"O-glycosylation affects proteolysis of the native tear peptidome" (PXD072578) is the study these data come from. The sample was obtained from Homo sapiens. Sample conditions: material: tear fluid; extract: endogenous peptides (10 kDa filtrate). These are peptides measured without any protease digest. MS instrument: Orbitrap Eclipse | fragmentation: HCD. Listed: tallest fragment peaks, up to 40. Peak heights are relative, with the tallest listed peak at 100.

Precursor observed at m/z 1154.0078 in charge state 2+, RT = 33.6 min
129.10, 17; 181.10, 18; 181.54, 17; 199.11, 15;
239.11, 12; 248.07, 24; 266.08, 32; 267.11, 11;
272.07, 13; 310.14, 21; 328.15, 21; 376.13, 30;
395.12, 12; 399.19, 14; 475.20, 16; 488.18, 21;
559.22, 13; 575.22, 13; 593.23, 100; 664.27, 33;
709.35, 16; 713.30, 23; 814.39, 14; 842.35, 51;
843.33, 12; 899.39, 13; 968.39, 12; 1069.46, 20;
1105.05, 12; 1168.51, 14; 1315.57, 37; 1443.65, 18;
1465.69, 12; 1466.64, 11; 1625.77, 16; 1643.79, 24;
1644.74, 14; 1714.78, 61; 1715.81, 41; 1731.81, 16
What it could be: {"SC[Carbamidomethyl]QVTHEGSTVEKTVAPTEC[Carbamidomethyl]S": "99%"}
Modified residues: carbamidomethylation on C2 and carbamidomethylation on C20; Calculated mass: 2306.0155 Da; Matched intensity: 71%; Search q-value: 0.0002; Observed mass: 2306.001 Da; Stretches of unproven order: S1-C2, G8-E12, T14-V15, P17-T18, C20-S21
Assigned peaks:
  199.11 internal PT
  239.11 internal TH
  248.07 b(2)
  266.08 y(2)
  267.11 internal HE
  328.15 internal PTE
  376.13 b(3)
  395.12 y(3)
  399.19 internal APTE
  475.20 b(4)
  559.22 b(5)-NH3
  575.22 y(5)-H2O
  593.23 y(5)
  664.27 y(6)
  713.30 b(6)
  842.35 b(7)
  968.39 b(9)-H2O
  1168.51 b(11)-H2O
  1315.57 b(12)
  1443.65 b(13)
  1465.69 y(14)
  1625.77 b(15)-H2O
  1643.79 b(15)
  1714.78 b(16)
  1731.81 y(16)